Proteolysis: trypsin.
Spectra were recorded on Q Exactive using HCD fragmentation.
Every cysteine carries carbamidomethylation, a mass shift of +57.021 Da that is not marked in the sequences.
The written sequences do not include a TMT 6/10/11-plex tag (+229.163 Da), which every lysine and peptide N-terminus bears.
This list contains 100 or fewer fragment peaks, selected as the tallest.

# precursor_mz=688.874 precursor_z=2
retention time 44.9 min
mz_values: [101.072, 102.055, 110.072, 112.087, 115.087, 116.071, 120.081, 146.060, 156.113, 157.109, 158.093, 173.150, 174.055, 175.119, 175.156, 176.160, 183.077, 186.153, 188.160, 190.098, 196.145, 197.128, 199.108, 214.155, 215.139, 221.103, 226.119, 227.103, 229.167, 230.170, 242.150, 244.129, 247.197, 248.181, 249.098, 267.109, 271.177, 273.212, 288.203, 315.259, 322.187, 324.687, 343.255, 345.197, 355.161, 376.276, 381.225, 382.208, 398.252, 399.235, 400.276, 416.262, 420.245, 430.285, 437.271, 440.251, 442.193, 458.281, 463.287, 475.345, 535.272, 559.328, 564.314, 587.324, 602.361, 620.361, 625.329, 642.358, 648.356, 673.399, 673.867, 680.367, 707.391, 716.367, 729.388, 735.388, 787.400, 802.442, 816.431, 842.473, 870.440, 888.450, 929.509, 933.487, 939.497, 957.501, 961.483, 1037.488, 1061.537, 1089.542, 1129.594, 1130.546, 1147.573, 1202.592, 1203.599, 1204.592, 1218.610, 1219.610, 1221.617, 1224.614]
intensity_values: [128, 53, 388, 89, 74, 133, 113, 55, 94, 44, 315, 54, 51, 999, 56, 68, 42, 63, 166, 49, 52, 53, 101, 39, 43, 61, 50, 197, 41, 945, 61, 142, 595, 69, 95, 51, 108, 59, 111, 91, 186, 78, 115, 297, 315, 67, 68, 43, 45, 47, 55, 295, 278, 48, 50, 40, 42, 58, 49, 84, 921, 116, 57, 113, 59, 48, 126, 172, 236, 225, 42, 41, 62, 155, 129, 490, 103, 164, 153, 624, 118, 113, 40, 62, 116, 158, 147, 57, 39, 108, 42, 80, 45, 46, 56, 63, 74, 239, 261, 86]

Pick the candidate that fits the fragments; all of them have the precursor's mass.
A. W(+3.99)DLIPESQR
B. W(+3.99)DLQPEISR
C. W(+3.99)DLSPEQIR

Choice C, W(+3.99)DLSPEQIR.

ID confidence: 90%
Marked peaks: 101.07 [immonium Q] | 102.06 [immonium E] | 112.09 [immonium R-17] | 157.11 [y1-18] | 158.09 [y1-17] | 175.12 [y1] | 230.17 [tag ion] | 271.18 [y2-17] | 288.20 [y2] | 355.16 [internal-PEQ] | 398.25 [y3-18] | 399.24 [y3-17] | 416.26 [y3] | 420.25 [b1] | 442.19 [internal-SPEQ] | 535.27 [b2] | 620.36 [a3] | 625.33 [y5-17] | 642.36 [y5] | 648.36 [b3] | 707.39 [a4] | 729.39 [y6] | 735.39 [b4] | 842.47 [y7] | 933.49 [a6] | 939.50 [y8-18] | 957.50 [y8] | 961.48 [b6] | 1089.54 [b7]